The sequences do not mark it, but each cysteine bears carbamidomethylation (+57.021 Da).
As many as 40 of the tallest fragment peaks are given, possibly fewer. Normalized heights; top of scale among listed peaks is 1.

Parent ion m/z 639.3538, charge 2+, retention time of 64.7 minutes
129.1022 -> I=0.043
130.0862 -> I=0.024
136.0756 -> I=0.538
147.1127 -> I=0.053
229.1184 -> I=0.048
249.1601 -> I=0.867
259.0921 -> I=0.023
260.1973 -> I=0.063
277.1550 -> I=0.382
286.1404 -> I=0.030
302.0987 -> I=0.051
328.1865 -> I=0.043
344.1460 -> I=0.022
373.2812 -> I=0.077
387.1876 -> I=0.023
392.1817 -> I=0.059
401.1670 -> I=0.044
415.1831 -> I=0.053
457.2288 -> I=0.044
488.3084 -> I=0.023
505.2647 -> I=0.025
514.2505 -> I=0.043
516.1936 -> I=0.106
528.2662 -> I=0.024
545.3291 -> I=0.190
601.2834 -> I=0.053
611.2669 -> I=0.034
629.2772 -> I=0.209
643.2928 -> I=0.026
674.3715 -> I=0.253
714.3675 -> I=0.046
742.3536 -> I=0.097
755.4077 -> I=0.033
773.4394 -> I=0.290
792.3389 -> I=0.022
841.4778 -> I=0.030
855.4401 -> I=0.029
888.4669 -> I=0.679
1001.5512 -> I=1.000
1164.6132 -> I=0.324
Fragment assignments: 147.1127 [y1 +K] | 260.1973 [y2 +I] | 373.2812 [y3 +I] | 488.3084 [y4 +D] | 545.3291 [y5 +G] | 674.3715 [y6 +E] | 773.4394 [y7 +V] | 888.4669 [y8 +D] | 1001.5512 [y9 +L] | 1164.6132 [y10 +Y] | 277.1550 [b2 +IY] | 505.2647 [b4 +LD] | 129.1022 [y1-H2O] | 130.0862 [y1-NH3] | 249.1601 [a2] | 229.1184 [int(LD)] | 286.1404 [int(VEG)] | 302.0987 [int(EGD)] | 328.1865 [int(LDV)] | 344.1460 [int(DVE)] | 392.1817 [int(YLD)] | 401.1670 [int(DVEG)] | 415.1831 [int(EGDI)] | 457.2288 [int(LDVE)] | 136.0756 [Y immonium]
Candidates:
* IYLDVEGDIIK | near certain, 99%
Molecular formula: C59H96N12O19
Calculated monoisotopic mass: 1276.6915 Da
Mass error: +1.2 ppm
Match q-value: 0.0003
Order taken from the database: none

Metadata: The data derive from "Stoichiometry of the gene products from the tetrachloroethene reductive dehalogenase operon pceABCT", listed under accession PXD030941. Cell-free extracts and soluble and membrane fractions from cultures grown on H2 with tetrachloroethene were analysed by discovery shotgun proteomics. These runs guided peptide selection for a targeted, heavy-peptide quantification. Proteins were subjected to digestion with trypsin. The mass spectrometer used for acquisition was Orbitrap Exploris 480.